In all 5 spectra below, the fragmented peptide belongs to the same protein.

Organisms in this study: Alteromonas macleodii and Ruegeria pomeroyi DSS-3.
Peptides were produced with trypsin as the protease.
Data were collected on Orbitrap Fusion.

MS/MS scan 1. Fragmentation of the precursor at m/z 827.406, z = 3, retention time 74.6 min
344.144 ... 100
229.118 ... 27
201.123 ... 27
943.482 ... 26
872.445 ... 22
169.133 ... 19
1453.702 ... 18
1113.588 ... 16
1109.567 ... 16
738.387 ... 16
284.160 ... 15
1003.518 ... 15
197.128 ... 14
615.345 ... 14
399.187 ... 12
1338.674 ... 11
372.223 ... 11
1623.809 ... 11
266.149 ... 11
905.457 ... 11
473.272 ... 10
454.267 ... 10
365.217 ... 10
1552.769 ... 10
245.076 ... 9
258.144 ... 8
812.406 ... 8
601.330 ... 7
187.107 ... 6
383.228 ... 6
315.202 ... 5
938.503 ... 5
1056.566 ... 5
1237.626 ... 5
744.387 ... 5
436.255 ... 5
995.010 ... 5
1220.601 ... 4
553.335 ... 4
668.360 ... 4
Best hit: VEDMPVSVAVDTQGNSIHQTGPAK (0.99)
Assignments: y(3) at 315.202 | y(4) at 372.223 | y(5) at 473.272 | y(6) at 601.330 | y(7) at 738.387 | y(9) at 938.503 | y(11) at 1109.567 | y(12) at 1237.626 | y(13) at 1338.674 | y(14) at 1453.702 | y(15) at 1552.769 | y(16) at 1623.809 | y(16)²⁺ at 812.406 | y(18)²⁺ at 905.457 | y(20)²⁺ at 1003.518 | b(2) at 229.118 | b(3) at 344.144 | y(12)-NH3 at 1220.601 | y(20)-NH3²⁺ at 995.010 | a(2) at 201.123 | int(PV-CO) at 169.133 | int(VS) at 187.107 | int(PV) at 197.128 | int(ED) at 245.076 | int(SVA) at 258.144 | int(PVS-H2O) at 266.149 | int(PVS) at 284.160 | int(PVSV) at 383.228 | int(PVSVA) at 454.267 | int(PVSVAV) at 553.335

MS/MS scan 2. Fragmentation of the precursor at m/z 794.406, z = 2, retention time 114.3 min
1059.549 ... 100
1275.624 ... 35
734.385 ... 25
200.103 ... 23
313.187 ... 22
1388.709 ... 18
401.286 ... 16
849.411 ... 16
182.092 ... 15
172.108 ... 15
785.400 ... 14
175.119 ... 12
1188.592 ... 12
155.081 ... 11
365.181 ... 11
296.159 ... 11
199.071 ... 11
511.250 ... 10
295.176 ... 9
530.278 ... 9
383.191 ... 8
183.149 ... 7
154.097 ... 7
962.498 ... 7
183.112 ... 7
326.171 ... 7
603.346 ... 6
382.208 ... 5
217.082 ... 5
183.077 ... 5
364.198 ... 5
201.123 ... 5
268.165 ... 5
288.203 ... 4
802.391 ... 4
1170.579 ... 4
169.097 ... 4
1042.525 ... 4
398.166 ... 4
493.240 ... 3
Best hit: QALSEPLDMSDLLR (0.99)
Assignments: y(1) at 175.119 | y(2) at 288.203 | y(3) at 401.286 | y(5) at 603.346 | y(6) at 734.385 | y(7) at 849.411 | y(8) at 962.498 | y(9) at 1059.549 | y(9)²⁺ at 530.278 | y(10) at 1188.592 | y(11) at 1275.624 | y(12) at 1388.709 | b(2) at 200.103 | b(3) at 313.187 | y(9)-NH3 at 1042.525 | y(10)-H2O at 1170.579 | b(2)-H2O at 182.092 | b(2)-NH3 at 183.077 | b(3)-H2O at 295.176 | b(3)-NH3 at 296.159 | b(4)-H2O at 382.208 | b(4)-NH3 at 383.191 | b(5)-H2O at 511.250 | a(2) at 172.108 | precursor-H2O²⁺ at 785.400 | int(LS-H2O) at 183.112 | int(SE-H2O) at 199.071 | int(LS) at 201.123 | int(SE) at 217.082 | int(PLD) at 326.171

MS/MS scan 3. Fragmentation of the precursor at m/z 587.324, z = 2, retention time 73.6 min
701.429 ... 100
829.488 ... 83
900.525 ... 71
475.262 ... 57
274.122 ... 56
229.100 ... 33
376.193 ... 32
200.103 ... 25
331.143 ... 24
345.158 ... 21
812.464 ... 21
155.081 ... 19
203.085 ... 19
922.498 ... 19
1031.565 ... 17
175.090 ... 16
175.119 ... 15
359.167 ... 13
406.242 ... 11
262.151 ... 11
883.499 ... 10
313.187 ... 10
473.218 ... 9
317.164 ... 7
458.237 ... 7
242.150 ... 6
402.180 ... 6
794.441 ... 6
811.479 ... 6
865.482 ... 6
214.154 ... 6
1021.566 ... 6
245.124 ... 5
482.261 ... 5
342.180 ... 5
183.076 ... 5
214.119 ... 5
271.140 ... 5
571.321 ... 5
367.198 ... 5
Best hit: AAMAQILVNSR (0.99)
Assignments: y(1) at 175.119 | y(2) at 262.151 | y(3) at 376.193 | y(4) at 475.262 | y(6) at 701.429 | y(7) at 829.488 | y(8) at 900.525 | y(9) at 1031.565 | b(3) at 274.122 | b(4) at 345.158 | b(5) at 473.218 | y(2)-NH3 at 245.124 | y(3)-NH3 at 359.167 | y(4)-NH3 at 458.237 | y(5)-NH3 at 571.321 | y(7)-H2O at 811.479 | y(7)-NH3 at 812.464 | y(7)-H2O²⁺ at 406.242 | y(8)-NH3 at 883.499 | a(4) at 317.164 | int(AM-CO) at 175.090 | int(AQ) at 200.103 | int(AM) at 203.085 | int(VN) at 214.119 | int(QI-CO) at 214.154 | int(QI) at 242.150 | int(AQI) at 313.187 | int(MAQ) at 331.143 | int(AMAQ) at 402.180

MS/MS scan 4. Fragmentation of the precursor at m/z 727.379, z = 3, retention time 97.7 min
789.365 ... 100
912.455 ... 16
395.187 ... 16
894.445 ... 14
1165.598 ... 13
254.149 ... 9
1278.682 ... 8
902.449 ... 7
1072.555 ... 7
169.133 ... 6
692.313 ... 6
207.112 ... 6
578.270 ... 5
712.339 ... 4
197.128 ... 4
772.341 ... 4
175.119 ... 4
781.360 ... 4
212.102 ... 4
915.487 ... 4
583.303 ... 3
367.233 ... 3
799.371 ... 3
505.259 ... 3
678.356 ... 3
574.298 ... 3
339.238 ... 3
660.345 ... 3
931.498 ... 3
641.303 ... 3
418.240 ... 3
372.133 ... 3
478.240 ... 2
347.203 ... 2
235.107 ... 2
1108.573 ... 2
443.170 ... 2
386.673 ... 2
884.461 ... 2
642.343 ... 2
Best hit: SFPTHAASLPVGLIPNC[+57.0215]AATR (0.99)
Assignments: y(1) at 175.119 | y(3) at 347.203 | y(4) at 418.240 | y(5) at 578.270 | y(6) at 692.313 | y(7) at 789.365 | y(7)²⁺ at 395.187 | y(8) at 902.449 | y(10) at 1072.555 | b(2) at 235.107 | b(6) at 641.303 | b(7) at 712.339 | b(8) at 799.371 | b(9) at 912.455 | b(10)²⁺ at 505.259 | b(11) at 1108.573 | b(12) at 1165.598 | b(12)²⁺ at 583.303 | b(13) at 1278.682 | y(7)-NH3 at 772.341 | y(7)-NH3²⁺ at 386.673 | b(8)-H2O at 781.360 | b(9)-H2O at 894.445 | b(12)-H2O²⁺ at 574.298 | a(2) at 207.112 | a(9) at 884.461 | int(PV-CO) at 169.133 | int(PV) at 197.128 | int(PN) at 212.102 | int(PVG) at 254.149 | int(LPVG) at 367.233 | int(PNC[+57.0215]) at 372.133 | int(PNC[+57.0215]A) at 443.170 | int(PTHAA) at 478.240

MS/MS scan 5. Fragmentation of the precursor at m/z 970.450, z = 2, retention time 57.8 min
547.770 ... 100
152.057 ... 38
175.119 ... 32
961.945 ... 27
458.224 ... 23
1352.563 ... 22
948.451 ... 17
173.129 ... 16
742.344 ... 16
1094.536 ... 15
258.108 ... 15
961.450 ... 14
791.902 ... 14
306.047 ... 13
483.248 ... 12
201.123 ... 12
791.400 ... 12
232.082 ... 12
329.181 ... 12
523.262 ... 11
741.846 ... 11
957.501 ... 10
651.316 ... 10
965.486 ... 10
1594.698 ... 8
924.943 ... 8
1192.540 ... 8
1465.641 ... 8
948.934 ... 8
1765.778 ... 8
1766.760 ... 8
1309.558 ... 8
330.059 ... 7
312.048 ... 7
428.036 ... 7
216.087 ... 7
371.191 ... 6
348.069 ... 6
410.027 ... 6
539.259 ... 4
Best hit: SLQEIC[+57.0215]DEGTRQGYQR (0.99)
Assignments: y(1) at 175.119 | y(4) at 523.262 | y(5) at 651.316 | y(8) at 965.486 | y(8)²⁺ at 483.248 | y(9) at 1094.536 | y(9)²⁺ at 547.770 | y(12)²⁺ at 741.846 | b(2) at 201.123 | b(3) at 329.181 | b(4) at 458.224 | b(15) at 1765.778 | y(9)-NH3²⁺ at 539.259 | y(10)-NH3 at 1192.540 | y(11)-NH3 at 1352.563 | y(12)-NH3 at 1465.641 | y(13)-NH3 at 1594.698 | a(2) at 173.129 | precursor-H2O²⁺ at 961.450 | int(QE) at 258.108 | int(LQE) at 371.191 | y(12)²⁺ M+1 at 742.344 | precursor-H2O²⁺ M+1 at 961.945

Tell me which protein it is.
Fumarate hydratase class I (SPO1498, Q5LTB6, Ruegeria pomeroyi).

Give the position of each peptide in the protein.
AAMAQILVNSR (46-56), SLQEICDEGTRQGYQR (89-104), QALSEPLDMSDLLR (206-219), SFPTHAASLPVGLIPNCAATR (260-280), VEDMPVSVAVDTQGNSIHQTGPAK (470-493).

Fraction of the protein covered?
Covered residues: 86/502 (17%).